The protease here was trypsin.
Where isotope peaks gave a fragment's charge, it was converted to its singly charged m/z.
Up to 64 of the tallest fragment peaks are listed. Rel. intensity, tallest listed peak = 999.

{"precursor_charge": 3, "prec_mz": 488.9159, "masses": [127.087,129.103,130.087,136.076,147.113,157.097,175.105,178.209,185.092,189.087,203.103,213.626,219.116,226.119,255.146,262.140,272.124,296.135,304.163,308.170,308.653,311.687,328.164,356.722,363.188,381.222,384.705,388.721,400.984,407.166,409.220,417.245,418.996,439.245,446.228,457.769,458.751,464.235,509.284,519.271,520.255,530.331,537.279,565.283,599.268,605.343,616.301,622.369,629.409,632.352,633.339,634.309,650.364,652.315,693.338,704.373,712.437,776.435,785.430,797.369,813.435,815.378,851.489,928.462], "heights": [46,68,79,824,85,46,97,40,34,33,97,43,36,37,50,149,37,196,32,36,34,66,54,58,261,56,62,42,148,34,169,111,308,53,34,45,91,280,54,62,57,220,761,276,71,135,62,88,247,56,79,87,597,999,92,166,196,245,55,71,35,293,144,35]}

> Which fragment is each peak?
147.113 [y1 +K] | 262.140 [y2 +D] | 363.188 [y3 +T] | 464.235 [y4 +T] | 565.283 [y5 +T] | 652.315 [y6 +S] | 815.378 [y7 +Y] | 928.462 [y8 +L] | 296.135 [b3 +TGH] | 409.220 [b4 +L] | 537.279 [b5 +Q] | 650.364 [b6 +L] | 129.103 [y1-18] | 130.087 [y1-17] | 446.228 [y4-18] | 634.309 [y6-18] | 797.369 [y7-18] | 519.271 [b5-18] | 520.255 [b5-17] | 632.352 [b6-18] | 633.339 [b6-17] | 381.222 [a4] | 509.284 [a5] | 622.369 [a6] | 185.092 [int. TT-18] | 189.087 [int. ST] | 203.103 [int. TT] | 308.170 [int. GHL] | 136.076 [imm(Y)]

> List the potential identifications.
TGHLQLYSTTTDK
Match confidence: 99%